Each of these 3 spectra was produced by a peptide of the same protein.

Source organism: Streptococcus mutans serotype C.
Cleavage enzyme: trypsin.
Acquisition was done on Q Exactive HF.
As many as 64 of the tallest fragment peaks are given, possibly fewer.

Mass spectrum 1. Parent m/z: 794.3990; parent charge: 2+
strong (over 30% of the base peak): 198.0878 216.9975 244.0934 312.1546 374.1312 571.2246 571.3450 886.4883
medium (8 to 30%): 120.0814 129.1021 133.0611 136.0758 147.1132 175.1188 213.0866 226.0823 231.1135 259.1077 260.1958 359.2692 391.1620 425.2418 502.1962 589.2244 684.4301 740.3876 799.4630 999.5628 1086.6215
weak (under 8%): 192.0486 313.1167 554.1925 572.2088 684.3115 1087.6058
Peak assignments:
m/z 120.0814: imm F
m/z 129.1021: y1-18
m/z 147.1132: y1
m/z 213.0866: internal PD
m/z 231.1135: a2
m/z 244.0934: internal DQ
m/z 259.1077: b2
m/z 260.1958: y2
m/z 312.1546: internal PDV
m/z 359.2692: y3
m/z 374.1312: b3
m/z 391.1620: internal FDQ
m/z 425.2418: internal IPDV
m/z 502.1962: b4
m/z 571.2246: b5-18
m/z 571.3450: y5
m/z 572.2088: b5-17
m/z 589.2244: b5
m/z 684.3115: b6-18
m/z 684.4301: y6
m/z 799.4630: y7
m/z 886.4883: y8
m/z 999.5628: y9
m/z 1086.6215: y10
Matches:
1) [Gln->pyro-Glu]-QFDQSISDIPDVLK (0.99)

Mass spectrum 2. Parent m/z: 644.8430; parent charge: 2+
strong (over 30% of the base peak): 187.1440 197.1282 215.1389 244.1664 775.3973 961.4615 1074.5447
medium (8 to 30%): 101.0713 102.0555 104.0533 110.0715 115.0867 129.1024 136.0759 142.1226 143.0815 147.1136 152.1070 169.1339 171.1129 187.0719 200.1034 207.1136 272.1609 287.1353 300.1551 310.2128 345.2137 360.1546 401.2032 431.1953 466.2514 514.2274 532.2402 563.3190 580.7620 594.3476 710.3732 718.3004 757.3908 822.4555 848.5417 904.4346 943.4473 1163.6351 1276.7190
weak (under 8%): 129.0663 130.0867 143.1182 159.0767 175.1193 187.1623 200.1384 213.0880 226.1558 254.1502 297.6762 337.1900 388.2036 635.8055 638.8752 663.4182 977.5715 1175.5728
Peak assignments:
m/z 102.0555: imm E
m/z 129.1024: y1-18
m/z 130.0867: y1-17
m/z 143.1182: internal LG-28
m/z 147.1136: y1
m/z 171.1129: internal LG
m/z 187.1440: a2
m/z 197.1282: b2-18
m/z 213.0880: internal PD
m/z 215.1389: b2
m/z 226.1558: y2-18
m/z 244.1664: y2
m/z 254.1502: internal TLG-18
m/z 272.1609: internal TLG
m/z 310.2128: b3-18
m/z 345.2137: y3
m/z 360.1546: internal PDF
m/z 388.2036: y7(2+)
m/z 401.2032: internal TLGE
m/z 563.3190: y5
m/z 757.3908: y7-18
m/z 775.3973: y7
m/z 904.4346: y8
m/z 943.4473: y9-18
m/z 961.4615: y9
m/z 1074.5447: y10
Matches:
1) LTLGEPDFATPK (0.99)
Probably mixed in: EGLMTTIHAYTGDQMVLDGPHRK (4+, m/z 643.32): b2 187.0719, b3 300.1551, b4 431.1953, b5 532.2402, y5 594.3476, y7 822.4555

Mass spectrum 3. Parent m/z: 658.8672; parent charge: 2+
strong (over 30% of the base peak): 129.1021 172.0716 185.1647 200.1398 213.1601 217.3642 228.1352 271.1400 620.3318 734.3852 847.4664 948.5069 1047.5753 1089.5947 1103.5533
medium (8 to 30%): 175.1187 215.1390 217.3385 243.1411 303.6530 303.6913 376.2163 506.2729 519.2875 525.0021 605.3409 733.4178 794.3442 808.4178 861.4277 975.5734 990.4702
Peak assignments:
m/z 175.1187: y1
m/z 200.1398: a2
m/z 228.1352: b2
m/z 506.2729: y4
m/z 605.3409: y5
m/z 734.3852: y6
m/z 847.4664: y7
m/z 975.5734: y8
m/z 1089.5947: y9
Matches:
1) NLNKIEVSMIR (0.90)
Probably mixed in: NGVVTNITSSGLR (2+, m/z 659.36): b2 172.0716, b3 271.1400, y5 519.2875, y6 620.3318, y7 733.4178, y9 948.5069, y10 1047.5753

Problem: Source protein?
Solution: Aminotransferase (IGS65_007805, A0AAX1K1Z3).

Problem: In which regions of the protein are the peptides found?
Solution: NLNKIEVSMIR (10-20), QFDQSISDIPDVLK (21-34), LTLGEPDFATPK (35-46).

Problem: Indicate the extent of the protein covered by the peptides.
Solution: 37 of 391 residues; coverage 9%.